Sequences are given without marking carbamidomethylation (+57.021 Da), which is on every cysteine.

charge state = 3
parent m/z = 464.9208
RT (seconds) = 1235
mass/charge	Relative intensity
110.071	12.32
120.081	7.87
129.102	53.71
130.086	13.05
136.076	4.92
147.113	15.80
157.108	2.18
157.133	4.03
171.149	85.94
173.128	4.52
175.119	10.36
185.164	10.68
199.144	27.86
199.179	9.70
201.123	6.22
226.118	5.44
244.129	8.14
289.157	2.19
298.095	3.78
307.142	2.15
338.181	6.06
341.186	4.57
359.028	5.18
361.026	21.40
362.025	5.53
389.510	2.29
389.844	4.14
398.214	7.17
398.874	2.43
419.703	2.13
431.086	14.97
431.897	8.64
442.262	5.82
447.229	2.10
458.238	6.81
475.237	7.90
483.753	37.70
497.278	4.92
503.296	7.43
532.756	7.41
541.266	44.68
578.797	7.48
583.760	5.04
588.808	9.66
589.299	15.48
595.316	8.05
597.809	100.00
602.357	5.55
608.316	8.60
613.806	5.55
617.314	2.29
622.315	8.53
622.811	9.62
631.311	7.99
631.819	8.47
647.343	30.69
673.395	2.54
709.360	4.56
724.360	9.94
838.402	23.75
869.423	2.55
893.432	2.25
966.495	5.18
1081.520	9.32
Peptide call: VVIDKNEEKYR
Confidence in the match: almost certain
Other contenders: none
Modifications: none | Formula: C61H101N17O20 | Calculated mass: 1391.7409 Da | Explained intensity: 59% | Order not fixed by the main ion series: E8-K9
Identified fragments: imm Y 136.076, y1-H2O 157.108, a2 171.149, y1 175.119, b2 199.144, int. DK 244.129, y4-H2O^2+ 289.157, y2 338.181, y9^3+ 398.874, y6^2+ 419.703, y10^3+ 431.897, y7-NH3^2+ 475.237, y7^2+ 483.753, y8-NH3^2+ 532.756, y8^2+ 541.266, y9-H2O^2+ 588.808, y9-NH3^2+ 589.299, y4 595.316, y9^2+ 597.809, y10^2+ 647.343, y5 724.360, y6 838.402, y7 966.495, y8 1081.520

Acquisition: The digestion used trypsin.